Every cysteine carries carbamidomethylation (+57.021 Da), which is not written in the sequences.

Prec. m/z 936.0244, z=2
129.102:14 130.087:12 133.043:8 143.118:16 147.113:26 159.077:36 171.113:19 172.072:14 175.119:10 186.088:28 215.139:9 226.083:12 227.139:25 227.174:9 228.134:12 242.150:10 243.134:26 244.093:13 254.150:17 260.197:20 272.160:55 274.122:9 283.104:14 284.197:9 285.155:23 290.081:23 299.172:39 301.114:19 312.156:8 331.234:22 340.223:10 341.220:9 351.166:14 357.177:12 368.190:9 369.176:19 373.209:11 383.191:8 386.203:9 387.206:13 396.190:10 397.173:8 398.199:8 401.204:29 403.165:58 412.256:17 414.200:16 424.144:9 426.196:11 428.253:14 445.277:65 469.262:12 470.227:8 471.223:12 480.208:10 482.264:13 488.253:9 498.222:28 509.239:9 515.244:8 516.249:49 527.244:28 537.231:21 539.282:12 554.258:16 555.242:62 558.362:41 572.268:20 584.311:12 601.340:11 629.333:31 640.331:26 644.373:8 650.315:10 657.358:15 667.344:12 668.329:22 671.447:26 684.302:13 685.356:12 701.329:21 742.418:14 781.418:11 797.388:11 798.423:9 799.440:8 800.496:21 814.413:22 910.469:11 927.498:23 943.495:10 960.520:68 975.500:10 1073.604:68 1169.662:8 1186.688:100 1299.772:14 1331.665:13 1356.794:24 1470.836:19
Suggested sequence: TGLENGILLCELLNAIK
Match confidence: very strong, 99%
PTMs: only the fixed ones
Share of listed intensity explained: 72%
Bond coverage: 15 of 16
Taxon: Homo sapiens
Observed mass: 1870.034 Da
Interpreted peaks: {"y1-H2O": 129.102, "y1-NH3": 130.087, "C(cam) immonium": 133.043, "internal GL-CO": 143.118, "y1": 147.113, "b2": 159.077, "internal GL": 171.113, "internal NG": 172.072, "internal NA": 186.088, "internal LE-CO": 215.139, "internal EN-H2O": 226.083, "internal IL": 227.174, "internal LN": 228.134, "internal LE": 243.134, "internal EN": 244.093, "b3-H2O": 254.150, "y2": 260.197, "b3": 272.160, "internal LC": 274.122, "internal ENG-H2O": 283.104, "internal GIL": 284.197, "internal NGI": 285.155, "internal CE": 290.081, "internal LNA": 299.172, "internal ENG": 301.114, "y3": 331.234, "internal LLN": 341.220, "internal LEN": 357.177, "a4": 373.209, "b4-H2O": 383.191, "internal LLC": 387.206, "b4": 401.204, "internal LCE": 403.165, "internal LLNA": 412.256, "internal GLEN": 414.200, "y4-NH3": 428.253, "y4": 445.277, "b5-NH3": 498.222, "b5": 515.244, "internal LLCE": 516.249, "b6-H2O": 554.258, "b6-NH3": 555.242, "y5": 558.362, "b6": 572.268, "a7": 657.358, "b7-H2O": 667.344, "b7-NH3": 668.329, "y6": 671.447, "b7": 685.356, "y7": 800.496, "y8-NH3": 943.495, "y8": 960.520, "y9": 1073.604, "y10-NH3": 1169.662, "y10": 1186.688, "y11": 1299.772, "y12": 1356.794, "y13": 1470.836}

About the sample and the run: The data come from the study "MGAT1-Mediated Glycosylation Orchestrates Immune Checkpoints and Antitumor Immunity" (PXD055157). Species of origin: Homo sapiens. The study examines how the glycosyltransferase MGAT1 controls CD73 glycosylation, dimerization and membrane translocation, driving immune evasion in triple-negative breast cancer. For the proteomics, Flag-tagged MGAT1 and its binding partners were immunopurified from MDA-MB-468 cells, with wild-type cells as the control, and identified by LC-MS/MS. Sample details: strain: MDA-MB-468; material: cell lysate; extract: anti-Flag immunopurification, on-bead digest. Protease used: trypsin. Mass spectrometer: Q Exactive Plus. Fragmentation method: HCD.